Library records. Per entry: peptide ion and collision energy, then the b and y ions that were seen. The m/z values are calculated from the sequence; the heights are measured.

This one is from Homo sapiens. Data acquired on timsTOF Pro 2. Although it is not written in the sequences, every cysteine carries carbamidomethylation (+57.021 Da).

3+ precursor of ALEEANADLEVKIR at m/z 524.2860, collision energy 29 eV
288.2030 539 y2
416.2980 726 y3
472.2822 827 y8 2+
515.3664 421 y4
529.3036 562 y9 2+
564.8222 780 y10 2+
629.3435 999 y11 2+
644.4090 484 y5
693.8648 710 y12 2+
750.4069 687 y13 2+
757.4930 546 y6
872.5200 952 y7
943.5571 476 y8
1057.6000 336 y9
1128.6372 492 y10

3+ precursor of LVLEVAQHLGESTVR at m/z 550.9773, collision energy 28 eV
449.7407 278 y8 2+
549.2885 272 y10 2+
554.3548 70 b5
591.3097 303 y5
598.8228 936 y11 2+
648.3311 379 y6
663.3441 480 y12 2+
719.8860 999 y13 2+
753.4505 126 b7
761.4152 335 y7
898.4741 322 y8
1026.5327 82 y9
1097.5698 430 y10
1196.6382 297 y11

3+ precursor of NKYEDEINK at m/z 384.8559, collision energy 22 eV
374.2398 416 y3
406.2085 563 b3
503.2824 416 y4
519.7587 999 y8 2+
535.2511 416 b4
618.3093 333 y5
650.2780 173 b5
747.3519 147 y6
779.3206 243 b6
892.4047 77 b7
910.4153 179 y7

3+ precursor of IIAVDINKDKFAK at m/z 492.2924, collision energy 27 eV
425.7427 39 y7 2+
482.2847 164 y8 2+
493.3133 171 y4
539.7982 268 y9 2+
589.3324 296 y10 2+
608.3402 178 y5
624.8510 999 y11 2+
625.3920 78 b6
681.3930 482 y12 2+
736.4352 111 y6
850.4781 253 y7
963.5622 39 y8
1078.5891 268 y9
1177.6576 71 y10

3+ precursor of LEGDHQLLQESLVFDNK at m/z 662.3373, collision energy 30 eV
261.1557 129 y2
311.6634 181 y5 2+
340.6536 121 b6 2+
376.1827 228 y3
397.1956 48 b7 2+
415.1823 183 b4
453.7376 169 b8 2+
476.2427 119 y8 2+
517.7669 334 b9 2+
523.2511 435 y4
540.2720 119 y9 2+
552.2413 139 b5
582.2882 320 b10 2+
596.8140 115 y10 2+
622.3195 999 y5
625.8042 300 b11 2+
680.2998 230 b6
682.3463 129 b12 2+
717.3854 48 y12 2+
731.8804 153 b13 2+
735.4036 332 y6
785.9149 127 y13 2+
793.3839 576 b7
805.4147 83 b14 2+
822.4356 872 y7
843.4283 56 y14 2+
871.9390 215 y15 2+
906.4680 556 b8
919.9496 46 b16 2+
936.4603 238 y16 2+
951.4782 294 y8
1034.5265 189 b9
1079.5367 181 y9
1163.5691 135 b10
1192.6208 46 y10
1250.6012 131 b11
1305.7048 66 y11

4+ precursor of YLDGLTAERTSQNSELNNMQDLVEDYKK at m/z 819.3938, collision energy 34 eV
277.1526 638 y4 2+
438.2711 691 y3
449.2031 606 b4
553.2980 670 y4
562.2872 999 b5
604.3013 808 b11 2+
663.3348 531 b6
682.3406 223 y5
725.3521 755 b13 2+
781.4091 117 y6
833.3893 797 b15 2+
863.4146 584 b8
869.9194 935 y14 2+
894.4931 563 y7
1009.5201 255 y8
1078.0022 489 y18 2+
1137.5786 680 y9
1268.6191 404 y10
1609.7891 191 y13

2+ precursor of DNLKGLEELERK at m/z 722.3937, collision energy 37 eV
230.0771 614 b2
471.2562 385 b4
545.3406 532 y4
641.3617 631 b6
674.3832 393 y5
770.4043 90 b7
803.4258 475 y6
916.5098 74 y7
973.5313 999 y8
1101.6262 74 y9

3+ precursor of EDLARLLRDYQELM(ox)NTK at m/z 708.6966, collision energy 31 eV
362.2034 188 y3
484.2878 556 b8 2+
509.2388 608 y4
541.8013 406 b9 2+
585.2991 173 b5
622.3229 466 y5
623.3329 466 b10 2+
687.3622 999 b11 2+
751.3655 421 y6
751.8835 413 b12 2+
808.4255 699 b13 2+
811.4672 428 b7
879.4241 571 y7
881.9432 481 b14 2+
938.9647 894 b15 2+
989.4886 203 b16 2+
1042.4874 383 y8

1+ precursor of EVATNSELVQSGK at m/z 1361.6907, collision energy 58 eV
419.2249 450 y4
515.2460 350 b5
518.2933 390 y5
602.2780 350 b6
631.3774 859 y6
731.3206 240 b7
760.4199 290 y7
844.4047 420 b8
847.4520 629 y8
943.4731 410 b9
961.4949 749 y9
1062.5426 789 y10
1071.5317 999 b10
1158.5637 470 b11

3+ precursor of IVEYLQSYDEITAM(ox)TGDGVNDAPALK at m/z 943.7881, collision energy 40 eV
342.2024 275 b3
414.2347 293 y8 2+
428.2867 825 y4
499.3239 578 y5
505.2657 678 b4
614.3508 596 y6
618.3497 192 b5
652.8112 586 y13 2+
728.3937 458 y7
827.4622 660 y8
833.4404 92 b7
884.4836 312 y9
999.5106 760 y10
1056.5320 330 y11
1106.5073 999 y21 2+
1111.5306 202 b9
1157.5797 302 y12
1163.0494 779 y22 2+
1240.5732 339 b10
1304.6151 257 y13
1353.6572 101 b11

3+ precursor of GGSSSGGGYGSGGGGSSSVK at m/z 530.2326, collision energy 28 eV
289.1143 286 b4
333.2133 298 y3
376.1463 471 b5
411.7012 395 y10 2+
420.2453 157 y4
433.1678 238 b6
490.1892 350 b7
507.2773 370 y5
521.7437 238 y12 2+
547.2107 189 b8
564.2988 314 y6
621.3203 975 y7
650.7918 286 y16 2+
678.3417 230 y8
710.2740 222 b9
735.3632 999 y9
767.2955 234 b10
822.3952 266 y10
854.3275 205 b11
879.4166 354 y11
911.3489 44 b12
968.3704 201 b13
1042.4800 222 y12
1213.5443 298 y15